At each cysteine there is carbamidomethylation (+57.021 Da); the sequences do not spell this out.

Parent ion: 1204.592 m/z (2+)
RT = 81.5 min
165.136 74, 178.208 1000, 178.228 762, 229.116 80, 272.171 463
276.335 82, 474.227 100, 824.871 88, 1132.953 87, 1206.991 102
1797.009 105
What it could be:
- DLLLNTMSQEEK[GG]AAYLSDPR, 60%
Observed mass: 2407.169 Da
Peak assignments: 272.171 is y2 | 474.227 is y4 | 229.116 is b2

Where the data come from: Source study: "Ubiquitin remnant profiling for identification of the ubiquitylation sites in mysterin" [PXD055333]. Sampled organism(s): Homo sapiens. Conditions of this sample: strain: HEK293T; material: cells; extract: K-ε-GG ubiquitin remnant peptide enrichment. Proteins were digested with trypsin. These are HCD spectra acquired on Orbitrap Fusion Lumos.